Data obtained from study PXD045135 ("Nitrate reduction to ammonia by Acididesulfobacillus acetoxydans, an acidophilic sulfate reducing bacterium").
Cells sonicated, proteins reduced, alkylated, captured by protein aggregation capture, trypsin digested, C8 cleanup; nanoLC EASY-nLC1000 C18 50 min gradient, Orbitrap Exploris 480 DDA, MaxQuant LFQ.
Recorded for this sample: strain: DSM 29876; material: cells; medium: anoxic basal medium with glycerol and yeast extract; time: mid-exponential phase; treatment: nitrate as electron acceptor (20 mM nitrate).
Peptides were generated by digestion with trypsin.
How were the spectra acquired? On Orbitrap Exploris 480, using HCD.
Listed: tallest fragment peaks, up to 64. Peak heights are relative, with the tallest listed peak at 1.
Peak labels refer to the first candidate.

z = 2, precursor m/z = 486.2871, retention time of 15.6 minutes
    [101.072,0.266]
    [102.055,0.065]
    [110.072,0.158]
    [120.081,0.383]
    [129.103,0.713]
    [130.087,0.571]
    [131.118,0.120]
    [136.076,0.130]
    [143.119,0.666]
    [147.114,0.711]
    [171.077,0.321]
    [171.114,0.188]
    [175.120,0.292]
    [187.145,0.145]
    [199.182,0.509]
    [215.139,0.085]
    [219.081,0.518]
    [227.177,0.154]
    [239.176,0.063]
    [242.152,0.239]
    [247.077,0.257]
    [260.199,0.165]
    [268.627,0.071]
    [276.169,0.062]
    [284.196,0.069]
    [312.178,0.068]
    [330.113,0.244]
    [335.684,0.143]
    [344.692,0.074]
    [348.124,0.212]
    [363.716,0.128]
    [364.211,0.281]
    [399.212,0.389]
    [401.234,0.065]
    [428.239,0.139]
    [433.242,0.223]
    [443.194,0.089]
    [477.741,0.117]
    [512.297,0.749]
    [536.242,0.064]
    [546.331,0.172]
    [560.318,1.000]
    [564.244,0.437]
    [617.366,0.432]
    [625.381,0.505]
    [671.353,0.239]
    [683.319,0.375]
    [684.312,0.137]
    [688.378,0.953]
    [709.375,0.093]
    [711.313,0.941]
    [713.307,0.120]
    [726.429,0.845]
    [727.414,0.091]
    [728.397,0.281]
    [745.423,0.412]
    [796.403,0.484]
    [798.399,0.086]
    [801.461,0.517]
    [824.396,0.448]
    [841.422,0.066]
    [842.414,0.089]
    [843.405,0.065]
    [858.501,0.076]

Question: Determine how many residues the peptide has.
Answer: It contains 9 residues.

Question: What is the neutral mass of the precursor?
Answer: Computed: 970.560 Da. Method: (m/z − 1.00728) × 2.

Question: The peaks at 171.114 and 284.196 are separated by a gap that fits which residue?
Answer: A difference of 113.082 is observed; it matches leucine or isoleucine (L/I), residue mass 113.084.

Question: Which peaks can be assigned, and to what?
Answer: y1 = 175.120 | y2 = 276.169 | y5 = 560.318 | y6 = 688.378 | y6 2+ = 344.692 | y7 = 801.461 | y7 2+ = 401.234 | b2 = 171.114 | b3 = 284.196 | y6-NH3 = 671.353 | y6-H2O 2+ = 335.684 | a2 = 143.119 | immonium Q = 101.072

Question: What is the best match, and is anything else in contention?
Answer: GIIQGNLTR (prob. 0.99)

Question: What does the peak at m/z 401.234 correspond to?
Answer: The signal at m/z 401.234 is annotated y7 2+: the last 7 residues (IQGNLTR), charge 2+.